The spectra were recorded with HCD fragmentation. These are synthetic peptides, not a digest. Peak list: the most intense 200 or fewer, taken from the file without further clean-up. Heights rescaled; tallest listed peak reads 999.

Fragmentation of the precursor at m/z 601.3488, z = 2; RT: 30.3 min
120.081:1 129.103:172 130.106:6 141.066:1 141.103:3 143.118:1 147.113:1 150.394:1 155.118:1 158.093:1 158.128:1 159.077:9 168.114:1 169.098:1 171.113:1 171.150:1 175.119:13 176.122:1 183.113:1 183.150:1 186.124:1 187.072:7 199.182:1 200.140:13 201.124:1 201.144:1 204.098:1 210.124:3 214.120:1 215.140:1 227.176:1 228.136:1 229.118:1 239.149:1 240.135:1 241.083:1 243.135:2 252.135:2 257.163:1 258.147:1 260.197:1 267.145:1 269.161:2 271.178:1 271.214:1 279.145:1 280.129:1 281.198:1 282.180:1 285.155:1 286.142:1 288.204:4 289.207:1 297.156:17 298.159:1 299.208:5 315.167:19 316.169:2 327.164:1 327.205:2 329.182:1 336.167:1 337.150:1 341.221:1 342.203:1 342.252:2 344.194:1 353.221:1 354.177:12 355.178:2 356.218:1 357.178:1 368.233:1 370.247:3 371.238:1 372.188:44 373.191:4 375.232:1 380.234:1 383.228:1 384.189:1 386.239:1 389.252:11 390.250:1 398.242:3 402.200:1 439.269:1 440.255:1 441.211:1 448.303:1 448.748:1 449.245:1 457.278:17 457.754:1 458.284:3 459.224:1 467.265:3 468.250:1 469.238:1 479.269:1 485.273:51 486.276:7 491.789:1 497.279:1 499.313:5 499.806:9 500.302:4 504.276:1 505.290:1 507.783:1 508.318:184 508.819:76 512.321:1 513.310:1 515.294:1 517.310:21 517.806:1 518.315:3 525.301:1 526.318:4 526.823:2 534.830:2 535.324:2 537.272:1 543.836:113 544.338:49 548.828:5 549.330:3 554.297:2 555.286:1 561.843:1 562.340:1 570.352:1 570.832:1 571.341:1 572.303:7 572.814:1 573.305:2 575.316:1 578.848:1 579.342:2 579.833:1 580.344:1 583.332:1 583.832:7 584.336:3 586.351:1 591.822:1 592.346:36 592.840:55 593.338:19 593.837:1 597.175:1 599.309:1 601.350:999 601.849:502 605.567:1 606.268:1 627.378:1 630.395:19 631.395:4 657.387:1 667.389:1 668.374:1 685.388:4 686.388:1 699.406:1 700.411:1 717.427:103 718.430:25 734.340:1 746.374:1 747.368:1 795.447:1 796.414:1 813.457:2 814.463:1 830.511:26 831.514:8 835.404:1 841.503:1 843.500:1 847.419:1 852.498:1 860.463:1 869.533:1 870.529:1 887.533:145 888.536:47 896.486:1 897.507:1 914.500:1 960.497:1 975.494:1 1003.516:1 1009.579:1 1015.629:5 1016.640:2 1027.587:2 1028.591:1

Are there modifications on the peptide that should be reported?
Nope.

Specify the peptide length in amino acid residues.
The peptide is 11 residues long.

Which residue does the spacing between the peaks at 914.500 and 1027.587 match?
The interval measures 113.087 and matches leucine or isoleucine (L/I), residue mass 113.084.

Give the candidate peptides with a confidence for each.
DAKGISIQTLR (very high)

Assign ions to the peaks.
y1 (175.119); y2 (288.204); y3 (389.252); y4 (517.310); y5 (630.395); y6 (717.427); y7 (830.511); y8 (887.533); y9 (1015.629); y9^2 (508.318); y10^2 (543.836); b2 (187.072); b3 (315.167); b4 (372.188); b5 (485.273); b6 (572.303); b7 (685.388); b9 (914.500); b9^2 (457.754); b10 (1027.587); y1-17 (158.093); y2-17 (271.178); y3-18 (371.238); y9-18^2 (499.313); y9-17^2 (499.806); y10-18^2 (534.830); y10-17^2 (535.324); b3-18 (297.156); b4-18 (354.177); b5-18 (467.265); b5-17 (468.250); b6-18 (554.297); b9-18 (896.486); b9-18^2 (448.748); b10-18 (1009.579); b10-18^2 (505.290); a2 (159.077); a4 (344.194); a5 (457.278); parent-18^2 (592.346); parent-17^2 (592.840); parent^2 (601.350); int. GI-28 (143.118); int. KG-28 (158.128); int. GI (171.113); int. IS-18 (183.113); int. KG (186.124); int. AK (200.140); int. IS (201.124); int. TL (215.140); int. GIS-18 (240.135); int. AKG (257.163); int. GIS (258.147); int. KGI (299.208); int. SIQ (329.182); int. AKGI (370.247); int. KGIS (386.239); y1 M+1 (176.122); int. AK M+1 (201.144); y2 M+1 (289.207); b3-18 M+1 (298.159); b3 M+1 (316.169); b4-18 M+1 (355.178); b4 M+1 (373.191); b9-18^2 M+1 (449.245); a5 M+1 (458.284); b5 M+1 (486.276); y9^2 M+1 (508.819); y4 M+1 (518.315); y10^2 M+1 (544.338); b6 M+1 (573.305); parent-17^2 M+1 (593.338); parent-17^2 M+2 (593.837); parent^2 M+1 (601.849); y5 M+1 (631.395); b7 M+1 (686.388); y6 M+1 (718.430); y7 M+1 (831.514); y8 M+1 (888.536); y9 M+1 (1016.640); b10 M+1 (1028.591)

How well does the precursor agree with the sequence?
We calculate m/z 601.3486, so the error is +0.3 ppm.